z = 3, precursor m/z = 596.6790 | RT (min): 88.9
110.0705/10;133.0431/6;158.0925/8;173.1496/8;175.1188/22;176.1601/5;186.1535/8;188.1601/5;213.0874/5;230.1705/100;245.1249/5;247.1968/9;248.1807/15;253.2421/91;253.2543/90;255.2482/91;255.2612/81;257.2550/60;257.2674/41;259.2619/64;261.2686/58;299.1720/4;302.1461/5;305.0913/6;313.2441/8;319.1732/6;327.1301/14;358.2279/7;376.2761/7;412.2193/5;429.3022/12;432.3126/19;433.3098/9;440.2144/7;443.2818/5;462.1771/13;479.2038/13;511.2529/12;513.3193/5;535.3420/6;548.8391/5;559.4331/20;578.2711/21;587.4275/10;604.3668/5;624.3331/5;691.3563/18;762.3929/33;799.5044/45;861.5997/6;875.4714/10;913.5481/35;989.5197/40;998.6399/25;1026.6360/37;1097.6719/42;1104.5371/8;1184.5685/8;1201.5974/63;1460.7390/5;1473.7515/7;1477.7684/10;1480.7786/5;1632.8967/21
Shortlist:
#1 [TMT6plex]-K[TMT6plex]PDNLAIVC[Carbamidomethyl]GSR - confident, 99%
Elemental formula: C71[13C]8H136N20[15N]2O22S
Calculated monoisotopic mass: 1787.0129 Da
Share of listed intensity explained: 45%
Backbone bonds with an ion: 10 of 11
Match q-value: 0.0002
Assignments:
  175.12 y1
  319.17 y3
  479.20 y4
  578.27 y5
  691.36 y6
  762.39 y7
  875.47 y8
  989.52 y9
  1104.54 y10
  1201.60 y11
  587.43 b1
  799.50 b3
  913.55 b4
  1026.64 b5
  1097.67 b6
  158.09 y1-NH3
  245.12 y2-NH3
  302.15 y3-NH3
  462.18 y4-NH3
  1184.57 y11-NH3
  559.43 a1
  998.64 a5
  299.17 internal-NLA
  305.09 internal-C[Carbamidomethyl]GS
  327.13 internal-PDN
  440.21 internal-PDNL
  511.25 internal-PDNLA
  624.33 internal-PDNLAI
  133.04 immonium C(cam)
  230.17 whole tag

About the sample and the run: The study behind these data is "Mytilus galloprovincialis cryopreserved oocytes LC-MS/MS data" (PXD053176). The analysed material came from Mytilus galloprovincialis. Experimental condition: material: oocytes; multiplexed conditions: seawater control, DMSO 1.5 M, ethylene glycol 1.5 M, each cryoprotectant with flash freezing or monitored slow freezing; fraction: 6. The digesting enzyme was trypsin. Note that the instrument was LTQ Orbitrap Elite.